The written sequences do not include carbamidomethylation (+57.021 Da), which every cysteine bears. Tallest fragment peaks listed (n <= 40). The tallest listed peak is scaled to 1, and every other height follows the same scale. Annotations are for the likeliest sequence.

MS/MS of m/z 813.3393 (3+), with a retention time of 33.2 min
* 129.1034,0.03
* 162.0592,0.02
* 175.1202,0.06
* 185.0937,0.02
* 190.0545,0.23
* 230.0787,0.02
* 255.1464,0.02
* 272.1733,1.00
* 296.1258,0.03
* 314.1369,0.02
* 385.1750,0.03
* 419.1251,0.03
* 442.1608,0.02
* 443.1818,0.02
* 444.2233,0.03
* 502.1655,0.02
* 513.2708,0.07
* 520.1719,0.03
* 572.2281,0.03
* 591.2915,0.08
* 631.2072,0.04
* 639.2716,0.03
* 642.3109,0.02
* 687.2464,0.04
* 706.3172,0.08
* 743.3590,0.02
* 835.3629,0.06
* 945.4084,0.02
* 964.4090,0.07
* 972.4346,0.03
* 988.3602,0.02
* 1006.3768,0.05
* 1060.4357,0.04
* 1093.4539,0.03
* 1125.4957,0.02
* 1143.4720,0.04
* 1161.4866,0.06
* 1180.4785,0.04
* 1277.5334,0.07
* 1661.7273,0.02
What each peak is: y2 272.17 | b1 190.05 | y6 706.32 | y5 591.29 | y11 1277.53 | y8 964.41 | y7 835.36 | y1 175.12 | b10 1161.49 | b10-H2O 1143.47 | b9 1060.44 | b5-H2O 631.21 | internal PSEEED 687.25 | y10 1180.48 | b3 419.13 | y11++ 639.27 | internal PADT 385.18 | b4 520.17 | y9 1093.45 | y4 444.22 | internal DTP-H2O 296.13 | internal PSEE 443.18 | y2-NH3 255.15 | internal DTP 314.14 | b4-H2O 502.17 | internal PS 185.09 | internal ND 230.08 | b8 945.41 | a1 162.06
Plausible peptides: {"[Acetyl]-M[Oxidation]NDTEKPADTPSEEEDFGDPR": "very strong"}
Chemical formula: C99H148N26O44S | Source protein: Choline transporter-like protein 5 (SLC44A5, Q8NCS7) | Protein positions: 1-21 | Measured neutral mass: 2436.996 Da

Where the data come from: In terms of species, the sample is from Homo sapiens. Cleaved with trypsin. Dissociation method: HCD.